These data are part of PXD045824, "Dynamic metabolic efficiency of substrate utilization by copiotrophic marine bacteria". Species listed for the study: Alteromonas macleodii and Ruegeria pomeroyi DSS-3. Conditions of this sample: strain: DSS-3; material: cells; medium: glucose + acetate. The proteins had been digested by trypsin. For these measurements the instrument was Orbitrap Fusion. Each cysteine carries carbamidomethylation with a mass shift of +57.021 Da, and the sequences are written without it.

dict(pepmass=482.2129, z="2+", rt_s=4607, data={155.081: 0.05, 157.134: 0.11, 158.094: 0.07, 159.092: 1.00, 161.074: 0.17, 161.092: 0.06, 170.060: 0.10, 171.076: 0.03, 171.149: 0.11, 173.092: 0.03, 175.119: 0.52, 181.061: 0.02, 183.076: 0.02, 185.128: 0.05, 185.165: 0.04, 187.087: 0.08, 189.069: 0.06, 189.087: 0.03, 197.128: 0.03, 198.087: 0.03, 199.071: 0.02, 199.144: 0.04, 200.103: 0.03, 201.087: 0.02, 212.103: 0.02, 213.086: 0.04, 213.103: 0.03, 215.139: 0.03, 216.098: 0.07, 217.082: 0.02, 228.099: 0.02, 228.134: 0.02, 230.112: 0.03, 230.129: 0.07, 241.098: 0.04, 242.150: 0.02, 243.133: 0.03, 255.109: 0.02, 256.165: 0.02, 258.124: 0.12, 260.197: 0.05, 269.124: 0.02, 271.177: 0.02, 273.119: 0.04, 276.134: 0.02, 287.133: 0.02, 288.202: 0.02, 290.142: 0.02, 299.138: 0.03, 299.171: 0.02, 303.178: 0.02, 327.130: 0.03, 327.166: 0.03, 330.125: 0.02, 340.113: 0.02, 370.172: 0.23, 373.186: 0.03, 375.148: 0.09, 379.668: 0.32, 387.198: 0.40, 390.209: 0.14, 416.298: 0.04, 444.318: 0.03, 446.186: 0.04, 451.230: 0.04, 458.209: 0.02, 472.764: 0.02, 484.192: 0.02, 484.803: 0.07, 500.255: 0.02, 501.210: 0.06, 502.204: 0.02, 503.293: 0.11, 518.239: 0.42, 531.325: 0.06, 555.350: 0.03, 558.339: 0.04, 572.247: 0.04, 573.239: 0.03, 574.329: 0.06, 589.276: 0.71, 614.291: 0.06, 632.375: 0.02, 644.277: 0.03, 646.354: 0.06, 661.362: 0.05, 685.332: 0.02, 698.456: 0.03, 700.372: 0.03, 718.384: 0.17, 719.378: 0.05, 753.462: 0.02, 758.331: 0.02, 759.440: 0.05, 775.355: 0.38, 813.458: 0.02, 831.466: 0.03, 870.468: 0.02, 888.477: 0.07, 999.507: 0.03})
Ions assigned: 158.094 -> y1-NH3, 159.092 -> immonium W, 161.074 -> a2, 175.119 -> y1, 189.069 -> b2, 213.086 -> internal PD, 230.129 -> internal WA-CO, 258.124 -> internal WA, 273.119 -> y2-NH3, 370.172 -> y3-NH3, 375.148 -> b3, 379.668 -> y6-NH3++, 387.198 -> y3, 446.186 -> b4, 501.210 -> y4-NH3, 518.239 -> y4, 572.247 -> y5-NH3, 589.276 -> y5, 758.331 -> y6-NH3, 775.355 -> y6
Sequences that fit: {"GMWAMPDR": "99%"}
Formula: C41H62N12O11S2 | Calculated mass: 962.4102 Da | Intensity explained: 61% | Cleavages seen: 5 of 7 | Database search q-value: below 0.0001 | Observed mass: 962.411 Da | Residues the ladder does not order: G1-M2, P6-D7
Probably mixed in: TSGALEELDDRIK [z=3] - 189.087 -> b2, 260.197 -> y2, 416.298 -> y3, 531.325 -> y4, 646.354 -> y5, 759.440 -> y6, 888.477 -> y7